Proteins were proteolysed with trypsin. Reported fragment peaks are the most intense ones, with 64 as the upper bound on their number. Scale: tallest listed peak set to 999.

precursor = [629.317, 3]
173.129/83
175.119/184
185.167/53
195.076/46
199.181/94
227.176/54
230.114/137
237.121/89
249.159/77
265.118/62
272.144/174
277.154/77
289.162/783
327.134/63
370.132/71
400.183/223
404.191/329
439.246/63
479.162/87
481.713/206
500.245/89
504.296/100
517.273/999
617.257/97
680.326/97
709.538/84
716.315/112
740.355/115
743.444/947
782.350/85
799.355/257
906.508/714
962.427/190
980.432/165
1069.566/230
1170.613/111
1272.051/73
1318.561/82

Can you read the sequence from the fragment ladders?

The precursor at m/z 629.317 with charge 3+ has a neutral mass of 1884.929 Da.

We read the y series from the C-terminus, starting from water plus a proton (19.018):
y1 175.119: +156.101 = R
y2 289.162: +114.043 = N
y3 404.191: +115.029 = D
y4 517.273: +113.082 = L/I
y6 743.444: +226.171 = a gap consistent with L/I + L/I
y7 906.508: +163.064 = Y
y8 1069.566: +163.058 = Y
y9 1170.613: +101.047 = T
From the final y ion to the whole peptide (MH+): 715.32 = a stretch of undetermined residues

b ladder, read from the N-terminal end, beginning with a proton (1.007):
b2 230.114: +229.107 = perhaps Q + T (order unknown)
b(n) 617.257: +387.143 = a stretch of undetermined residues
b(n) 716.315: +99.058 = V
b(n) 980.432: +264.117 = perhaps T + Y (order unknown)

Result: [gap 229.107][gap 387.143]VTYY[gap 226.171]LDNR, incomplete where a mass is shown. Each L may be isoleucine.

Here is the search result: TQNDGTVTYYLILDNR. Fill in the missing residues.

229.107 = TQ (calculated 229.106)
387.143 = NDGT (calculated 387.139)
226.171 = LI (calculated 226.168)
Whole peptide: calculated 1884.922 Da, measured 1884.929.

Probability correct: 99%
Peaks accounted for: 175.119 (y1), 289.162 (y2), 404.191 (y3), 517.273 (y4), 743.444 (y6), 906.508 (y7), 1069.566 (y8), 1170.613 (y9), 230.114 (b2), 617.257 (b6), 716.315 (b7), 980.432 (b9), 500.245 (y4-NH3), 327.134 (b3-NH3), 799.355 (b8-H2O), 962.427 (b9-H2O), 199.181 (internal-LI-CO), 227.176 (internal-LI), 237.121 (internal-TY-CO), 249.159 (internal-YL-CO), 265.118 (internal-TY), 277.154 (internal-YL)